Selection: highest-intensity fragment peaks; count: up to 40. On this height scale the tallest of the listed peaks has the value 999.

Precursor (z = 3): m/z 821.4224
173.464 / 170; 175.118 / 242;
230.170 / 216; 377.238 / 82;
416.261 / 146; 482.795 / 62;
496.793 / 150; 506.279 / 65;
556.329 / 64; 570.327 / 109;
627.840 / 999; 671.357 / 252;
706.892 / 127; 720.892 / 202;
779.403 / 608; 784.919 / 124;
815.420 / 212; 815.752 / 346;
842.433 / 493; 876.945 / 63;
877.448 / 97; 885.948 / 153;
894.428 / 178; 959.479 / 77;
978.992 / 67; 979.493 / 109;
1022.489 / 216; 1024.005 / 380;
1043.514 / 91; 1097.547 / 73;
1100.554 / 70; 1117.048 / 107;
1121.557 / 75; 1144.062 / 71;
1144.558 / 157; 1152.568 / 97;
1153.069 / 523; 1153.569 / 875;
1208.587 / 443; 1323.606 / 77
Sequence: [+229.1629]-FEK[+229.1629]EFDSVQDSFELQR
P(correct): 99%
Mods: a TMT 6/10/11-plex tag on the N-terminus and a TMT 6/10/11-plex tag on K3 | Calculated monoisotopic mass: 2461.2531 Da | Precursor mass error: -3.1 ppm | Share of listed intensity explained: 72% | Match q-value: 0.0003 | From protein: Cytochrome c oxidase subunit 6, mitochondrial (CTHT_0028390, G0S7J7) | Taxon: Chaetomium thermophilum | Residues whose order the peaks leave open: K3-E4, L14-Q15
What each peak is:
173.464 / 170 [unknown]; 175.118 / 242 [y1+];
230.170 / 216 [tag ion]; 377.238 / 82 [b1+];
416.261 / 146 [y3+]; 482.795 / 62 [unknown];
496.793 / 150 [b4++]; 506.279 / 65 [b2+];
556.329 / 64 [unknown]; 570.327 / 109 [b5++];
627.840 / 999 [b6++]; 671.357 / 252 [b7++];
706.892 / 127 [unknown]; 720.892 / 202 [b8++];
779.403 / 608 [y6+]; 784.919 / 124 [b9++];
815.420 / 212 [parent-H2O+++]; 815.752 / 346 [parent-NH3+++];
842.433 / 493 [b10++]; 876.945 / 63 [b11-H2O++];
877.448 / 97 [b11-H2O++ iso1]; 885.948 / 153 [b11++];
894.428 / 178 [y7+]; 959.479 / 77 [b12++];
978.992 / 67 [y14++]; 979.493 / 109 [y14++ iso1];
1022.489 / 216 [y8+]; 1024.005 / 380 [b13++];
1043.514 / 91 [y15++]; 1097.547 / 73 [unknown];
1100.554 / 70 [unknown]; 1117.048 / 107 [unknown];
1121.557 / 75 [y9+]; 1144.062 / 71 [unknown];
1144.558 / 157 [unknown]; 1152.568 / 97 [unknown];
1153.069 / 523 [unknown]; 1153.569 / 875 [unknown];
1208.587 / 443 [y10+]; 1323.606 / 77 [y11+]

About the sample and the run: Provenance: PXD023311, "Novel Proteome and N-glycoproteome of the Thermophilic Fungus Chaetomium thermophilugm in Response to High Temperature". Taxon: Thermochaetoides thermophila. Sample conditions: strain: CGMCC 3.17990; material: mycelium; medium: CCM medium; time: 3 days growth; temperature: 30, 50 and 55 °C mixed in one TMT set; fraction: 12. The sample was digested using trypsin. Data were collected with HCD fragmentation on Q Exactive Plus.